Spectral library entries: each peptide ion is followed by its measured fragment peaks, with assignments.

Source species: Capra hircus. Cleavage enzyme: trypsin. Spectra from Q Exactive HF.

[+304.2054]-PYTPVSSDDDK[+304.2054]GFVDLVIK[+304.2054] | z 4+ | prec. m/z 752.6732
[
451.3148 | 1000 y1+
564.3984 | 773 y2+
219.1923 | 507
201.1820 | 488
666.3723 | 407 b3+
305.2094 | 323 intact tag
648.3607 | 314 b3-H2O+
145.1006 | 292
203.1842 | 265
147.1089 | 243
565.3116 | 242
221.1948 | 202
169.1333 | 182
663.4672 | 161 y3+
141.1025 | 155
227.4253 | 145
537.3274 | 138 a2+
1116.5516 | 130 b15++
141.0921 | 124
622.3494 | 120
143.1031 | 108
862.4961 | 107 b5+
420.1969 | 106
1009.4980 | 104 b13++
448.1923 | 101
197.1293 | 99
223.2010 | 92
936.4812 | 87
205.1907 | 87
153.1083 | 85
163.1120 | 85
110.0714 | 84
201.1241 | 83
136.0759 | 81 imm(Y)
776.5519 | 78 y4+
2886.4060 | 77
205.0981 | 77
185.1652 | 75
202.1824 | 73
430.1810 | 72
1200.5957 | 69
636.4011 | 68
229.1186 | 68
641.2777 | 67
149.1174 | 62
324.6860 | 61
891.5731 | 60 y5+
649.3719 | 59
419.1900 | 59 internal GFVD
139.0865 | 59
284.1609 | 59 internal PVS
907.4731 | 58 b11++
188.1103 | 58
165.1174 | 58
328.1874 | 56 internal VDL
171.5285 | 55
373.2128 | 54
949.5317 | 54 b6+
450.3102 | 53
545.2341 | 52
716.2686 | 50
126.0548 | 50
565.4229 | 50
347.1424 | 50
]
Confidence: very high, 99%

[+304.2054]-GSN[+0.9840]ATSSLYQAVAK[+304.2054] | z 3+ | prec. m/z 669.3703
[
136.0757 | 1000 imm(Y)
522.3507 | 533 y2+
892.4258 | 396 b7-H2O+
1023.5219 | 365 b8+
564.2888 | 344 b3+
451.3134 | 332 y1+
910.4382 | 276 b7+
635.3261 | 240 b4+
621.4196 | 234 y3+
292.1295 | 185 internal YQ
692.4591 | 180 y4+
219.1927 | 156
368.6906 | 151
437.7120 | 144
1005.5117 | 142 b8-H2O+
201.1817 | 137
101.0709 | 132 imm(Q)
203.1835 | 128
221.1938 | 109
805.3950 | 103 b6-H2O+
736.3707 | 102 b5+
181.0970 | 99
995.5252 | 96 a8+
147.1093 | 92
1186.5844 | 92 b9+
394.1956 | 85
449.2615 | 76 b2+
428.7072 | 73
446.7159 | 73
362.2306 | 72 b1+
205.1903 | 70
305.2086 | 65 intact tag
223.2011 | 63
823.4092 | 60 b6+
874.4143 | 59
882.4449 | 53 a7+
141.0914 | 52
803.4915 | 51 y5-NH3+
403.1965 | 51
200.1025 | 51 internal QA
240.0982 | 46
363.1678 | 46
318.1686 | 44
145.1004 | 43
139.0867 | 43
820.5209 | 43 y5+
172.1078 | 42 internal QA-CO
143.1180 | 42
304.1685 | 41
401.7553 | 41
149.1169 | 40
249.1588 | 37
467.2710 | 37
718.3651 | 37 b5-H2O+
359.6872 | 36
521.3471 | 33
1158.5869 | 33 a9+
171.1143 | 33
503.2572 | 32
345.6870 | 32
129.1022 | 29
977.5147 | 29
155.0816 | 28
302.1613 | 27
]
Confidence: very high, 99%

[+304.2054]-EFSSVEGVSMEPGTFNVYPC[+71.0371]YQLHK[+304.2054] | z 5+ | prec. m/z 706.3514
[
632.3420 | 1000 y7++
136.0757 | 853 imm(Y)
434.2514 | 821 b1+
737.3722 | 739 b4-H2O+
451.3140 | 683 y1+
588.3776 | 659 y2+
755.3825 | 620 b4+
1040.5142 | 517 b7+
854.4507 | 373 b5+
1263.6736 | 363 y7+
713.8748 | 350 y8++
102.0548 | 313 imm(E)
272.1062 | 294 internal PC[+71.0371]
701.4597 | 293 y3+
581.3210 | 290 b2+
191.0844 | 279 internal SM-CO
262.1193 | 271 internal FN
256.1284 | 266 internal PGT
203.1835 | 266
583.8159 | 240 y6++
517.2402 | 238 internal PGTFN
650.3359 | 237 b3-H2O+
104.0527 | 228 imm(M)
983.4982 | 228 b6+
238.1178 | 226 internal PGT-H2O
110.0714 | 221 imm(H)
500.2148 | 216
186.1237 | 214 internal NV-CO
155.0810 | 211 internal PG
129.1022 | 208
563.2252 | 207 internal PC[+71.0371]YQ
668.3496 | 204 b3+
147.1093 | 203
244.1066 | 203
992.5791 | 198 y5+
360.1856 | 195
435.1696 | 192 internal YPC[+71.0371]
305.2071 | 191
616.3076 | 188 internal PGTFNV
219.0798 | 187 internal SM
201.1817 | 185
836.4384 | 181 b5-H2O+
143.0812 | 176
221.1945 | 171
141.0910 | 155
421.8989 | 138 y7+++
219.1918 | 135
214.1183 | 130 internal NV
330.1457 | 126
294.6910 | 123 y2++
676.3149 | 122
145.1003 | 121
228.1345 | 120
727.3723 | 116
454.2092 | 116
1139.5903 | 115 b8+
829.5162 | 112 y4+
623.8365 | 112 y7-NH3++
325.6746 | 106
1208.5975 | 106 b9-H2O+
719.3632 | 104
348.1229 | 98 internal SME
187.1080 | 98 internal SV
1426.7356 | 97 y8+
]
Confidence: high, 90%

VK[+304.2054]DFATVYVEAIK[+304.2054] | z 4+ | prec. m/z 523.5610
[
136.0758 | 1000 imm(Y)
451.3143 | 947 y1+
205.1908 | 254
201.1830 | 254
102.0551 | 248 imm(E)
203.1844 | 228
235.1433 | 223
223.2005 | 212
474.7764 | 208 b6-H2O++
647.4015 | 206 b3+
219.1926 | 199
235.1114 | 188
305.2090 | 181 intact tag
221.1948 | 180
564.3954 | 179 y2+
461.3001 | 175
948.5430 | 166 b6-H2O+
153.1086 | 149
263.1396 | 144
147.1091 | 141
548.3303 | 141
229.1187 | 120
849.4753 | 119
263.1031 | 115
434.2508 | 113
149.1167 | 111
966.5508 | 109 b6+
201.1237 | 109
425.2421 | 109
173.0926 | 108
766.4427 | 104
635.4359 | 100 y3+
157.1338 | 99
129.1028 | 93
141.0928 | 92
145.1000 | 91
302.1517 | 86
139.0869 | 85
110.0715 | 81
362.2290 | 81
183.1127 | 79
254.1513 | 72
417.1759 | 71
746.4639 | 71 y4-H2O+
510.3072 | 69
191.1184 | 68
173.1284 | 66
227.4138 | 61
532.3719 | 61 b2+
219.1124 | 60
865.5104 | 60 b5+
515.3403 | 55 b2-NH3+
300.1545 | 54 internal VEA
155.0811 | 54
388.2859 | 53
334.1390 | 52 internal DFA
483.7796 | 52 b6++
576.3331 | 50
1065.6111 | 50 b7+
157.0964 | 49
130.0863 | 47
764.4799 | 46 y4+
282.7010 | 45 y2++
460.7712 | 43
]
Confidence: very high, 99%